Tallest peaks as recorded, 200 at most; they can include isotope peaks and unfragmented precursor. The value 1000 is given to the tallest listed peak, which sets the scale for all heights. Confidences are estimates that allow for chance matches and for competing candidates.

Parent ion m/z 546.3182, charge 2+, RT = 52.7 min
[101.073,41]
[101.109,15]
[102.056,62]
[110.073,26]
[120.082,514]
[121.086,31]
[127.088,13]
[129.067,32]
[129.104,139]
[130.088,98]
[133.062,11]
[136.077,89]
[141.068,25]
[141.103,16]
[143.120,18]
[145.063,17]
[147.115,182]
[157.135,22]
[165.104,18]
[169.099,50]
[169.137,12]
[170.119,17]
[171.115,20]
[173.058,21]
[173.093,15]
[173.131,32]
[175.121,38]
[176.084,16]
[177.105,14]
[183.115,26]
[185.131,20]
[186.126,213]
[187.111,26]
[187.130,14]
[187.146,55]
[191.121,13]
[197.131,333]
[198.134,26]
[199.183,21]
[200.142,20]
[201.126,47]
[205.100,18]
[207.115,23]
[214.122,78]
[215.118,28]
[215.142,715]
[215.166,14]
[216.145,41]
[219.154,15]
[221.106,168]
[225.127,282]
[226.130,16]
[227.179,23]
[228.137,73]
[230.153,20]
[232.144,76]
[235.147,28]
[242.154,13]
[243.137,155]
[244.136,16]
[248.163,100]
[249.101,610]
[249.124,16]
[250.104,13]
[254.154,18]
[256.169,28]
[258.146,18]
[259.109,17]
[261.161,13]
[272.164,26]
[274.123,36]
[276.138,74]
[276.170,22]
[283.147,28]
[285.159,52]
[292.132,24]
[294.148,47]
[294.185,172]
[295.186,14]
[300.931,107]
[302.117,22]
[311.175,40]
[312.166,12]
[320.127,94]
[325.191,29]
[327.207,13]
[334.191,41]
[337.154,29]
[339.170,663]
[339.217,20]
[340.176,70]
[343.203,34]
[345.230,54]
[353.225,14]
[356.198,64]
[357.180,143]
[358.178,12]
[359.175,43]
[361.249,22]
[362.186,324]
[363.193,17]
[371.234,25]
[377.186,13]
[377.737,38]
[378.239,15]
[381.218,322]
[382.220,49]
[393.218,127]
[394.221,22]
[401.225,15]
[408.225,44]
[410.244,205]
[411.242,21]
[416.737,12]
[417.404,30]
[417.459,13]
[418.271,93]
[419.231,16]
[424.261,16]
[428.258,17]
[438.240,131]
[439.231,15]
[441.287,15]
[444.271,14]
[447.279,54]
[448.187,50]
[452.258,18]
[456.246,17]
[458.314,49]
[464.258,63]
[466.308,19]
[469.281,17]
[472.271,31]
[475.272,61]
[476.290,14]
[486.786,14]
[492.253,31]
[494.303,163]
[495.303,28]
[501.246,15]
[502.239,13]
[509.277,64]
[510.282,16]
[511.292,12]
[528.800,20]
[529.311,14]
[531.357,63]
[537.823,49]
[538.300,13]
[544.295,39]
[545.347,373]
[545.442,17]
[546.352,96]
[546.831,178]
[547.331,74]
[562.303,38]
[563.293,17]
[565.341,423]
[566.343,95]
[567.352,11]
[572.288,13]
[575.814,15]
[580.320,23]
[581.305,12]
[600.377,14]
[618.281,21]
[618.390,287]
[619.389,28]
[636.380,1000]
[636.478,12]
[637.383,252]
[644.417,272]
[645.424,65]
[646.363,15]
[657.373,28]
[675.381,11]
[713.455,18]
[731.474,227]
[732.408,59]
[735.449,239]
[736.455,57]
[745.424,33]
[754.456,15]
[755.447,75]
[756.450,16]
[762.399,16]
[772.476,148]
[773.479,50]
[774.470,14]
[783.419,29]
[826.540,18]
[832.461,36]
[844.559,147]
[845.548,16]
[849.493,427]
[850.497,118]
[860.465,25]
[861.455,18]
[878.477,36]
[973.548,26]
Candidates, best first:
1. ELNVAALSFK, probability 99%
Elemental formula: C50H82N12O15
Calculated monoisotopic mass: 1090.6023 Da
Backbone bonds with an ion: 8 of 9
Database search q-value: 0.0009
Measured neutral mass: 1090.622 Da
Order not shown by the fragments: E1-L2
Peak labels:
- 636.380: y(6)
- 215.142: a(2)
- 339.170: b(3)-H2O
- 120.082: immonium F
- 849.493: y(8)
- 565.341: y(5)
- 381.218: y(3)
- 225.127: b(2)-H2O
- 637.383: y(6) isotope
- 735.449: y(7)
- 186.126: int NV-CO
- 147.115: y(1)
- 294.185: y(2)
- 494.303: y(4)
- 243.137: b(2)
- 357.180: b(3)
- 129.104: y(1)-H2O
- 438.240: b(4)-H2O
- 850.497: y(8) isotope
- 130.088: y(1)-NH3
- 566.343: y(5) isotope
- 214.122: int NV
- 228.137: int LN
- 340.176: b(3)-H2O isotope
- 356.198: int NVAA
- 509.277: b(5)-H2O
- 102.056: a(1)
- 736.455: y(7) isotope
- 285.159: int NVA
- 382.220: y(3) isotope
- 201.126: int LS
- 216.145: a(2) isotope
- 832.461: y(8)-NH3
- 343.203: int AALS
- 173.131: int LS-CO
- 121.086: immonium F isotope
- 495.303: y(4) isotope
- 256.169: int AAL
- 183.115: int LS-H2O
- 272.164: int ALS
- 580.320: b(6)-H2O
- 157.135: int AL-CO
- 200.142: int LN-CO
- 171.115: int VA
- 185.131: int AL
- 143.120: int VA-CO
- 254.154: int ALS-H2O
- 428.258: a(4)
- 456.246: b(4)
- 419.231: int ALSF
- 510.282: b(5)-H2O isotope
- 226.130: b(2)-H2O isotope
- 101.109: immonium K
- 476.290: y(4)-H2O
- 187.130: int NV-CO isotope
- 295.186: y(2) isotope
- 242.154: int VAA
- 327.207: int LNV
- 581.305: b(6)-NH3
- 416.737: y(8)-NH3++

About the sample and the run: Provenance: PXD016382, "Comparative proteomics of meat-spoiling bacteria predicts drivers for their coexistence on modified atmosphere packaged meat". Recorded for this sample: material: bacterial cells; medium: meat simulation medium; time: exponential growth phase. Digestion protease: trypsin. Recorded with HCD fragmentation (instrument: Q Exactive HF-X).